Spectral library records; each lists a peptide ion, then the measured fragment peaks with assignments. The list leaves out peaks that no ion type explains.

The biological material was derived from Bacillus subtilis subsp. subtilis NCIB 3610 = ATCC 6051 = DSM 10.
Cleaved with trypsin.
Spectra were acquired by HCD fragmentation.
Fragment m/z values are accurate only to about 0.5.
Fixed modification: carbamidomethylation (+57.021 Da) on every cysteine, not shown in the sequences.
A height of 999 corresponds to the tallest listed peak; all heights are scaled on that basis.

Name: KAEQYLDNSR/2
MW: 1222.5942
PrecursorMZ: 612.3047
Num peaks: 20
244.13 210 y2-H2O
262.16 187 y2
311.15 287 b3-H2O
329.15 572 b3
376.17 908 y3
377.24 215 y3 M+1
440.22 233 b4-NH3
457.16 150 b4
491.13 363 y4
767.41 846 y6
820.35 336 a7
848.37 194 b7
878.36 290 y7-NH3
895.33 554 y7
896.21 168 y7 M+1
1024.44 723 y8
1025.43 272 y8 M+1
1049.42 203 b9
1095.45 999 y9
1096.45 509 y9 M+1
Probability correct: 99%

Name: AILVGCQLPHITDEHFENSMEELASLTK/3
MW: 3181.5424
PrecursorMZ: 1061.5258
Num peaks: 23
230.17 68 y2-H2O
248.18 249 y2
270.12 57 a3
298.23 983 b3
361.20 116 y3
369.26 120 a4
397.15 129 b4
430.21 58 y4-H2O
448.19 266 y4
449.24 75 y4 M+1
501.17 55 y5-H2O
519.29 151 y5
632.29 153 y6
742.26 116 b7
761.24 105 y7
762.33 54 y7 M+1
818.46 68 y14²⁺
855.31 69 b8
883.06 98 y15²⁺
890.21 103 y8
929.61 105 y24³⁺
1108.48 55 y10
1165.03 999 y20²⁺
Probability correct: 99%